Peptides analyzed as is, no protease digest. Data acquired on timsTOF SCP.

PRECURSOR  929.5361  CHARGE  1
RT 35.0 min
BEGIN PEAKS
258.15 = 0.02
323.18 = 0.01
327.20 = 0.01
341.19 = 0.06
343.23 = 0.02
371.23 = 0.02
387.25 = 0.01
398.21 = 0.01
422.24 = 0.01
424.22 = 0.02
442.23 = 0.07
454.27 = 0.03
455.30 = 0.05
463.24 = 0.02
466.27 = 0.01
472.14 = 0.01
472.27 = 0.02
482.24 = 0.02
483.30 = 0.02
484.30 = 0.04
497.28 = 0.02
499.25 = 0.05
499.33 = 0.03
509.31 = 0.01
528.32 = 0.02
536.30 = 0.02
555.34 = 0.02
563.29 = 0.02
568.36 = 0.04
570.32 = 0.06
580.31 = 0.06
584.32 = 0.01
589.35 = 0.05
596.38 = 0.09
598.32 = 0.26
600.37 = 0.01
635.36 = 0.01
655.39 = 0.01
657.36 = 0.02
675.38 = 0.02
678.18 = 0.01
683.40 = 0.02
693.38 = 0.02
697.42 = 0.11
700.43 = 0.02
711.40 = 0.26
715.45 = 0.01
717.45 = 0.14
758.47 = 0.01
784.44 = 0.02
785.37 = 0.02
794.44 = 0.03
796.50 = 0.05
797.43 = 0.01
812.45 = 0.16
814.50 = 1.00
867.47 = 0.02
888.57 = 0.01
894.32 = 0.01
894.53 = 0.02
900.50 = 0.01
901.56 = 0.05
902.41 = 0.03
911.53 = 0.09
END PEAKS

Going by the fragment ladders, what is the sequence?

Precursor record: m/z 929.5361 | charge 1+ | neutral mass 928.529 Da.

The y-ion series, read from the C-terminus, with a start of 19.018 (water plus a proton):
y? 589.35: +570.33 = an unread stretch
y? 717.45: +128.10 = K
y? 814.50: +97.05 = P
How far from the last y ion to MH+? 115.04 = D

b ladder as read from the N-terminus, with a proton (1.007) as the base:
b? 442.23: +441.22 = an unread stretch
b? 499.25: +57.02 = G
b? 598.32: +99.07 = V
b? 711.40: +113.08 = L/I
b? 812.45: +101.05 = T
Going from the last b ion to the whole peptide (MH+ minus water): 99.08 = V

Given the precursor mass, the b ion at 442.23 and the y ion at 589.35 break bonds that are 101.04 apart: T

matched_peptide = DPKTGVLTV; calculated_mass = 928.523 Da. The mass differences alone cannot distinguish L from I.

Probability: 99%
Marked peaks:
589.35 y6
717.45 y7 +K
814.50 y8 +P
442.23 b4
499.25 b5 +G
598.32 b6 +V
711.40 b7 +L
812.45 b8 +T
796.50 y8-H2O
424.22 b4-H2O
580.31 b6-H2O
794.44 b8-H2O
570.32 a6
683.40 a7
911.53 precursor-H2O
258.15 internal-TGV
327.20 internal-PKT
371.23 internal-TGVL
483.30 internal-PKTGV
596.38 internal-PKTGVL